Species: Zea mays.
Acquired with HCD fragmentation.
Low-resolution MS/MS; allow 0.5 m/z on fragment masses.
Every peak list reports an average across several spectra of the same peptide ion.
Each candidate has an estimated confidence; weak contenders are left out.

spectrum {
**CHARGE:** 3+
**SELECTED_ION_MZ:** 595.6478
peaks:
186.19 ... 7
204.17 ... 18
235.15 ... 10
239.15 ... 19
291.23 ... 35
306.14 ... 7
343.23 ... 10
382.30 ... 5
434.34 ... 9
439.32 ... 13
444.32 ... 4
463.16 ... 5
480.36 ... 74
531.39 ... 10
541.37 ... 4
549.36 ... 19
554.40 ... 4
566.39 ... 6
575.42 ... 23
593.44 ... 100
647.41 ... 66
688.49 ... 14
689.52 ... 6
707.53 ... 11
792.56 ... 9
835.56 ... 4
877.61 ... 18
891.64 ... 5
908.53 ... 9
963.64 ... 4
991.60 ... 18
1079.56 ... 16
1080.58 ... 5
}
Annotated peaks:
186.19  y2-H2O
204.17  y2
239.15  b2
291.23  y3
439.32  b8²⁺
480.36  b4
531.39  y11-H2O²⁺ or y6-NH3
575.42  b5-H2O
593.44  b5
647.41  y7
688.49  b6-H2O
792.56  a7
877.61  b8
908.53  y9
963.64  a9
991.60  b9
1079.56  y11
1080.58  y11+i
Putative peptide: HTQLLINGNFVDAASGK (prob. 99%)
Explained intensity: 81%
Bond coverage: 9 of 16
Residues whose order the peaks leave open: H1-T2, Q3-L4, N7-G8, V11-A14, G16-K17